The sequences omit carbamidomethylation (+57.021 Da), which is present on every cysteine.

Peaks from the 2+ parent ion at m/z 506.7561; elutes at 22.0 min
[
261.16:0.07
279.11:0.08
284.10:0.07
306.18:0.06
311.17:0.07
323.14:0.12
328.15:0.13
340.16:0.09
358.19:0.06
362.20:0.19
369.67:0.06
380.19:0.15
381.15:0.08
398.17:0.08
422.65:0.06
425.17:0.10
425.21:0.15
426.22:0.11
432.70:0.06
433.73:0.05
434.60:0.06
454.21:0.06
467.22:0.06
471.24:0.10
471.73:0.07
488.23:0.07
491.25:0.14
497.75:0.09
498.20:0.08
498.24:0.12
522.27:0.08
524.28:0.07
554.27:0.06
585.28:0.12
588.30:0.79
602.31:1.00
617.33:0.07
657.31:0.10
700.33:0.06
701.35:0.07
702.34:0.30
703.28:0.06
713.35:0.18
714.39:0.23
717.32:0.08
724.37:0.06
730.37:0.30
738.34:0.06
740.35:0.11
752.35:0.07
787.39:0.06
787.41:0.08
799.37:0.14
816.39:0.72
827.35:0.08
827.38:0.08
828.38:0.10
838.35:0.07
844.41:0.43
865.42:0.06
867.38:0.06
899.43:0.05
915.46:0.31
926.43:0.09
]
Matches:
#1 PVNNPETNK, 0.99
Mods: none; Formula: C42H69N13O16; Theoretical neutral mass: 1011.4985 Da; Precursor mass error: -0.9 ppm; Share of listed intensity explained: 37%; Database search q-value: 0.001; Order not fixed by the main ion series: N8-K9
Peak labels: {"y2": 261.16, "y3": 362.20, "y4": 491.25, "y5": 588.30, "y6": 702.34, "y7": 816.39, "y8": 915.46, "b3": 311.17, "b4": 425.21, "b5": 522.27, "b7": 752.35, "y7-17": 799.37, "p-18(2+)": 497.75, "p-17(2+)": 498.24}

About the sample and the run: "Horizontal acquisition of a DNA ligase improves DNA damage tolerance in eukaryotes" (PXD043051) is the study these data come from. Sampled organism(s): Adineta vaga. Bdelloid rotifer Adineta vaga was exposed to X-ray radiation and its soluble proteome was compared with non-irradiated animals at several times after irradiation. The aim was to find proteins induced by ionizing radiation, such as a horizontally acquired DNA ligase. Sample details: material: whole animal soluble protein extract. Protein digestion was performed with trypsin. Acquired on timsTOF Pro.